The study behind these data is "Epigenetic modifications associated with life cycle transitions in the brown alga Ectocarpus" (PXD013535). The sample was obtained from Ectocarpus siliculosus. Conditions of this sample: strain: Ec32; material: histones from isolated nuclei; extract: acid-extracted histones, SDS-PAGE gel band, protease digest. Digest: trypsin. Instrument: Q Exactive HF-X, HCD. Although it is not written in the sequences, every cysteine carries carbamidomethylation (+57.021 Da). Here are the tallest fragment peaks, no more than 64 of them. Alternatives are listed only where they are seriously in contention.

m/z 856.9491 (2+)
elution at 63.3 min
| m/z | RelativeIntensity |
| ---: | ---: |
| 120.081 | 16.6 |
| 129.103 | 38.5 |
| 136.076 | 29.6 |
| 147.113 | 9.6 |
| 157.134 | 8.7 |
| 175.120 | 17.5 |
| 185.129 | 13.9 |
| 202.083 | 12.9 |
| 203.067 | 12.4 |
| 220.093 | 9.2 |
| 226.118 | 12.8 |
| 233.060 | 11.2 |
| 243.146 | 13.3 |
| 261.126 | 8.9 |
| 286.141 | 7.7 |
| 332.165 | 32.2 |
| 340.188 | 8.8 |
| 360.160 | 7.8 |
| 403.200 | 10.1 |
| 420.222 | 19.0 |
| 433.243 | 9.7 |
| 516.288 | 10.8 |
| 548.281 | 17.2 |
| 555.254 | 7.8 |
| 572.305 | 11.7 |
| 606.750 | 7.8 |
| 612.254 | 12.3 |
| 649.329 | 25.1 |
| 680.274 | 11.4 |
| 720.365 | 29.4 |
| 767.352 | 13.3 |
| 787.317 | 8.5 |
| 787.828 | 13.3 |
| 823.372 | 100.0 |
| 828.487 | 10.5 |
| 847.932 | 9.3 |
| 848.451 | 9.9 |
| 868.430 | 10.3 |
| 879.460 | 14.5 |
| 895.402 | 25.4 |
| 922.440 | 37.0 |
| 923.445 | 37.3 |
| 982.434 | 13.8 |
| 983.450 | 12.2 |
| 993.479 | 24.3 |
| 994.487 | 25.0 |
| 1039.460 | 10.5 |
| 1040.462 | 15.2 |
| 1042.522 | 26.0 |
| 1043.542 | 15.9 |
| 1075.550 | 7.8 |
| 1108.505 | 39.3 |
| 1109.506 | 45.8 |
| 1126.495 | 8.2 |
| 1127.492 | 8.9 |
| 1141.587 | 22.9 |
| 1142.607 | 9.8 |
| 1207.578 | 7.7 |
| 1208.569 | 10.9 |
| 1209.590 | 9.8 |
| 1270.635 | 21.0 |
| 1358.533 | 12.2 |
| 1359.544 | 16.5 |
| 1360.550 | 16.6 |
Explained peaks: 147.113 (y1); 433.243 (y5); 879.460 (y9); 1042.522 (y10); 1141.587 (y11); 1270.635 (y12); 572.305 (b5); 129.103 (y1-H2O); 120.081 (imm F); 136.076 (imm Y)
Best match: VTNKEVYDFLASAGAK
How sure: fairly high
Alternative assignments: none found
PTMs: none; Elemental formula: C77H121N19O25; Mass error: +3.2 ppm; Share of listed intensity explained: 18%; Bond coverage: 6 of 15; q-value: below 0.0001; Measured neutral mass: 1711.884 Da; Residues the ladder does not order: V1-K4, D8-A11, S12-A15